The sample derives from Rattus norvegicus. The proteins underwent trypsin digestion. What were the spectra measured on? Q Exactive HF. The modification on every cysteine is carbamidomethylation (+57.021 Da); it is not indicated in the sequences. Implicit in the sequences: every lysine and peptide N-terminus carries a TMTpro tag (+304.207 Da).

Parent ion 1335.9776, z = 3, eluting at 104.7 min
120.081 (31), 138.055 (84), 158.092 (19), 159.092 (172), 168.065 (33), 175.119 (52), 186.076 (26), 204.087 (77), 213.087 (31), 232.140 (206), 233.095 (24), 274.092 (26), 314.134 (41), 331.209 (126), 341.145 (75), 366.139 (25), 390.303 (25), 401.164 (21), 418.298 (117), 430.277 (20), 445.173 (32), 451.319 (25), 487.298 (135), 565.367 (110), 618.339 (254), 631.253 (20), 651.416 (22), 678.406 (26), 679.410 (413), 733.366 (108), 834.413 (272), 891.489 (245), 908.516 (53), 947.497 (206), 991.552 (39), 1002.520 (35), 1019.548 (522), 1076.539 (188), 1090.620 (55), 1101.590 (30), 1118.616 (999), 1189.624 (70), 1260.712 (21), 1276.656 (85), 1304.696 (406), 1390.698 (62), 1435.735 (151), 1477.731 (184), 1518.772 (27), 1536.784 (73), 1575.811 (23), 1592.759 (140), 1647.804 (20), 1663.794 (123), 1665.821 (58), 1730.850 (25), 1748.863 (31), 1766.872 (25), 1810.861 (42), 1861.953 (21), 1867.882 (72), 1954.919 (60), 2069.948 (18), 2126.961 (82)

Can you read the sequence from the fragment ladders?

The uncharged mass of the precursor at m/z 1335.9776 (3+) is 4004.911 Da.

y ladder from the C-terminus, baseline water + proton = 19.018:
y1 175.119: +156.101 = R
y2 232.140: +57.021 = G
y3 331.209: +99.069 = V
y4 430.277: +99.068 = V
y5 487.298: +57.021 = G
y6 618.339: +131.041 = M
y7 733.366: +115.027 = D
y8 834.413: +101.047 = T
y9 947.497: +113.084 = L/I
y10 1076.539: +129.042 = E
y11 1189.624: +113.085 = L/I
y12 1276.656: +87.032 = S
y13 1390.698: +114.042 = N
y14 1477.731: +87.033 = S
y15 1592.759: +115.028 = D
y16 1663.794: +71.035 = A
y17 1810.861: +147.067 = F
y18 1867.882: +57.021 = G
y19 1954.919: +87.037 = S
y20 2069.948: +115.029 = D
y21 2126.961: +57.013 = G
Gap from the last y ion to MH+: 1878.96 = a gap, left open

b series | from N-terminus | start H+ (1.007):
b1 418.298: +417.291 = L/I with the terminal +304.21
b2 565.367: +147.069 = F
b3 679.410: +114.043 = N
b5 891.489: +212.079 = a gap consistent with D + P
b6 1019.548: +128.059 = Q
b7 1118.616: +99.068 = V
b8 1304.696: +186.080 = W
b9 1435.735: +131.039 = M
b10 1536.784: +101.049 = T
b11 1665.821: +129.037 = E
b12 1766.872: +101.051 = T

From b 1766.872, y 2126.961 and the neutral mass: 113.09 = L/I

Partial sequence: LFN(212.079 Da)QVWMTETLGDSGFADSNSLELTDMGVVGR. L is written for L/I.

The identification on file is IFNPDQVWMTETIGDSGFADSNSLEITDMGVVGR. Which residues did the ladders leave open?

- PD: calculated 212.080, observed 212.079
The peptide's calculated mass is 4004.910 Da.

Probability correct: 0.99
Fragment matches: {"175.119": "y1", "232.140": "y2", "331.209": "y3", "430.277": "y4", "487.298": "y5", "618.339": "y6", "733.366": "y7", "834.413": "y8", "947.497": "y9", "1076.539": "y10", "1189.624": "y11", "1276.656": "y12", "1390.698": "y13", "1477.731": "y14", "1592.759": "y15", "1663.794": "y16", "1810.861": "y17", "1867.882": "y18", "1954.919": "y19", "2069.948": "y20", "2126.961": "y21", "418.298": "b1", "565.367": "b2", "679.410": "b3", "891.489": "b5", "1019.548": "b6", "1118.616": "b7", "1304.696": "b8", "1435.735": "b9", "1536.784": "b10", "1665.821": "b11", "1766.872": "b12", "158.092": "y1-NH3", "1002.520": "b6-NH3", "1101.590": "b7-NH3", "1518.772": "b10-H2O", "1647.804": "b11-H2O", "1748.863": "b12-H2O", "1861.953": "b13-H2O", "390.303": "a1", "651.416": "a3", "991.552": "a6", "1090.620": "a7", "213.087": "internal PD", "233.095": "internal MT", "341.145": "internal PDQ", "120.081": "Imm-F", "159.092": "Imm-W"}